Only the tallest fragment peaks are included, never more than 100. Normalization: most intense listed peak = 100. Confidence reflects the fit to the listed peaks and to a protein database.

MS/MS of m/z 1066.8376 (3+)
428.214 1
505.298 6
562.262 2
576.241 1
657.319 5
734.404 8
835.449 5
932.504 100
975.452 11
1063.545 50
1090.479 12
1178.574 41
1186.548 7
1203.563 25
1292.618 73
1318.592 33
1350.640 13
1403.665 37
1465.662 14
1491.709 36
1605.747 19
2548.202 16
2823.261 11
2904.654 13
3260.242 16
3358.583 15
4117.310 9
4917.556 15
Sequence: NGFKDGENIDIDFQNAQNDMPTTQSIASK
ID confidence: 0.99
Theoretical neutral mass: 3197.4571 Da | Error: +10.6 ppm | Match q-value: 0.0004 | Protein: ABC-type transport system, sugar-family extracellular solute-binding protein (CD630_08730, Q18A65) | Residues: 72-100 | Protein's organism: Clostridioides difficile
Assignments: PTTQ internal = 428.214 | y5 = 505.298 | b5 = 562.262 | y7 = 734.404 | y8 = 835.449 | y9 = 932.504 | b9 = 975.452 | y10 = 1063.545 | b10 = 1090.479 | y11 = 1178.574 | b11 = 1203.563 | y12 = 1292.618 | b12 = 1318.592 | b13 = 1465.662 | y14 = 1491.709 | y15 = 1605.747

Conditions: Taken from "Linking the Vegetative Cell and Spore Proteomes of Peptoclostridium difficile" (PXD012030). Species sampled: Clostridioides difficile 630. The protease used was trypsin.